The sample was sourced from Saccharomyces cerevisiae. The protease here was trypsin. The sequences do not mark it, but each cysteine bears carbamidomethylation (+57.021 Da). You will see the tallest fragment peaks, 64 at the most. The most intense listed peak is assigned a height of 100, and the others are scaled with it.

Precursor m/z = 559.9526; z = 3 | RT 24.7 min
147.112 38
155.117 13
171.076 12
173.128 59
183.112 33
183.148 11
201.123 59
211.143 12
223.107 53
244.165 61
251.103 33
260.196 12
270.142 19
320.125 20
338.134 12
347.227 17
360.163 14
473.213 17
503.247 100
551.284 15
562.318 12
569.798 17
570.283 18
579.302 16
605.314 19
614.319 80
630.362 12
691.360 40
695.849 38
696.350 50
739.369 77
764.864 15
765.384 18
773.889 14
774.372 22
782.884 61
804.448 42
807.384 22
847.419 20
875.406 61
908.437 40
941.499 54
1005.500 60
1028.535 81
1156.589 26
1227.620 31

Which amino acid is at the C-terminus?
K, that is, lysine.

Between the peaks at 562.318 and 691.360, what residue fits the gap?
Gap 129.042: glutamate (E), residue mass 129.043.

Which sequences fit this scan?
LSSYAQSHLENTSIK
Confidence: 0.99
Other candidates: none close

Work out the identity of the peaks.
mz,ion
147.112,y1
173.128,a2
183.112,b2-H2O
201.123,b2
223.107,SY-CO internal
251.103,SY internal
260.196,y2
270.142,b3-H2O
320.125,SSY-H2O internal
338.134,SSY internal
347.227,y3
562.318,y5
569.798,y10-H2O²⁺
570.283,y10-NH3²⁺
605.314,y11-H2O²⁺
614.319,y11²⁺
691.360,y6
695.849,y12²⁺
696.350,y12²⁺ 13C
739.369,y13²⁺
774.372,y14-NH3²⁺
782.884,y14²⁺
804.448,y7
941.499,y8
1028.535,y9
1156.589,y10
1227.620,y11

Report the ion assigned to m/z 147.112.
Ion: y1. m/z: 147.112. Corresponds to the last residue (K), charge 1+.